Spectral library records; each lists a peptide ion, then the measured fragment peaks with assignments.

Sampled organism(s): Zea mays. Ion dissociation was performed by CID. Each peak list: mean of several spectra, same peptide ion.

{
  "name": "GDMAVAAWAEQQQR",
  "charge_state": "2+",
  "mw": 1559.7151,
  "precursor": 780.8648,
  "productMz": [304.092, 343.155, 358.134, 375.126, 377.121, 398.195, 414.190, 446.165, 446.201, 472.176, 473.217, 474.194, 500.208, 517.199, 517.229, 545.229, 559.287, 616.266, 688.327, 703.281, 759.364, 774.341, 802.347, 945.443, 1016.474, 1071.506, 1087.512, 1186.583],
  "height": [156, 49, 80, 336, 127, 130, 50, 166, 92, 49, 80, 256, 72, 112, 95, 242, 205, 290, 530, 70, 725, 66, 155, 999, 821, 47, 624, 121],
  "ion": ["b3", "", "", "b4", "", "", "", "", "a5", "", "", "b5", "", "", "a6", "b6", "y4", "b7", "y5", "", "y6", "a8", "b8", "y7", "y8", "", "y9", "y10"]
}
Confidence in the match: secure

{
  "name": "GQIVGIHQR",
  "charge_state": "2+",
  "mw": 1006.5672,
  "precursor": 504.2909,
  "productMz": [204.130, 243.105, 299.166, 301.142, 303.170, 304.174, 306.673, 309.168, 319.154, 390.187, 411.743, 413.697, 419.198, 423.196, 440.234, 470.239, 476.218, 508.248, 553.308, 593.305, 596.287, 610.332, 618.293, 623.269, 645.319, 680.283, 689.333, 692.371, 705.395, 709.399, 714.888, 719.394, 805.457, 807.342, 807.393, 808.374, 822.480, 825.484, 826.390, 843.388],
  "height": [33, 55, 62, 65, 51, 66, 35, 54, 69, 47, 58, 171, 42, 71, 130, 51, 39, 126, 169, 41, 36, 999, 117, 189, 39, 39, 232, 87, 86, 679, 42, 117, 35, 45, 68, 101, 498, 35, 128, 39],
  "ion": ["", "", "b3", "", "y2", "", "", "", "", "", "y7²⁺", "", "", "y3-NH3", "y3", "", "", "", "y4", "y5-NH3", "", "y5", "", "", "", "", "", "y6-NH3", "b7", "y6", "", "", "y7-NH3", "", "", "", "y7", "", "", ""]
}
Confidence in the match: secure

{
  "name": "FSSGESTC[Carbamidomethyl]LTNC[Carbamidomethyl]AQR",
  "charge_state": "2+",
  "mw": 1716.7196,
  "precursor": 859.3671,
  "productMz": [508.196, 534.240, 556.255, 588.248, 599.347, 606.265, 622.222, 624.313, 645.333, 648.276, 649.270, 653.264, 657.327, 661.253, 668.279, 668.346, 680.313, 680.774, 698.792, 705.868, 714.306, 724.619, 733.797, 742.296, 742.359, 742.805, 749.330, 751.318, 785.829, 825.326, 841.334, 850.345, 850.840, 855.930, 862.421, 1022.437, 1023.441, 1052.443, 1211.483, 1213.530],
  "height": [581, 511, 179, 140, 157, 215, 168, 142, 138, 329, 184, 188, 173, 294, 236, 164, 159, 173, 441, 267, 175, 173, 269, 349, 133, 443, 999, 145, 307, 136, 170, 139, 569, 246, 290, 202, 219, 155, 167, 149],
  "ion": ["b5", "y4", "", "", "", "", "", "", "", "y5", "y5 13C", "", "", "", "", "", "", "", "y12²⁺", "", "", "", "y13-NH3²⁺", "y13²⁺", "", "y13²⁺ 13C", "y6", "", "y14²⁺", "", "", "p-H2O²⁺", "p-NH3²⁺", "", "y7", "y8", "y8 13C", "b10-H2O", "", ""]
}
Confidence in the match: secure

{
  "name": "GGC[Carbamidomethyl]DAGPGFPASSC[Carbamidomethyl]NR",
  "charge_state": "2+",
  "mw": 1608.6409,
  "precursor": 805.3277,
  "productMz": [390.103, 426.238, 429.107, 461.135, 473.138, 500.145, 518.156, 536.217, 539.319, 546.740, 575.247, 623.246, 654.223, 672.229, 694.277, 791.334, 793.328, 796.313, 801.295, 802.283, 819.298, 939.399, 988.391, 995.429, 1092.480, 1093.470, 1149.499],
  "height": [50, 157, 71, 173, 29, 89, 146, 103, 60, 99, 105, 90, 79, 91, 53, 999, 153, 153, 115, 51, 417, 82, 36, 57, 242, 170, 163],
  "ion": ["b4", "", "", "b5", "", "b6-H2O", "b6", "y4", "", "y10²⁺", "y11²⁺", "y5", "b8-H2O", "b8", "y6", "y7", "", "p-H2O²⁺", "b9-H2O", "", "b9", "", "", "y9", "y10", "y10 13C", "y11"]
}
Confidence in the match: secure